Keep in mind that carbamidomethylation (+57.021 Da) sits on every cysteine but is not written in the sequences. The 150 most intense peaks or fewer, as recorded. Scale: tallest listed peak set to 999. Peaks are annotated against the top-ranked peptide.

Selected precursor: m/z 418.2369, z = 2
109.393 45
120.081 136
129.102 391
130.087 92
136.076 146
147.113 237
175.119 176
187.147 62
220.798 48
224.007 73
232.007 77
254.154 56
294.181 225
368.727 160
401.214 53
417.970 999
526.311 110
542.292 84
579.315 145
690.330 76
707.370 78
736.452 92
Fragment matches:
147.113	y1
294.181	y2
579.315	y5
707.370	y6
542.292	b5
129.102	y1-H2O
130.087	y1-NH3
120.081	immonium F
Suggested sequence: KQGLDFK [confident, 98%]
Modified residues: none
Elemental formula: C38H62N10O11
Theoretical neutral mass: 834.4600 Da
Matched intensity: 39%
Bond coverage: 4 of 6
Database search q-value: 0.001
Species: Saccharomyces cerevisiae
Precursor neutral mass: 834.459 Da
Order not fixed by the main ion series: G3-D5

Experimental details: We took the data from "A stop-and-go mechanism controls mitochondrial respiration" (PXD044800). Biological source: Saccharomyces cerevisiae. Digestion was done with trypsin. Measurements were performed with Orbitrap Exploris 480 as the instrument.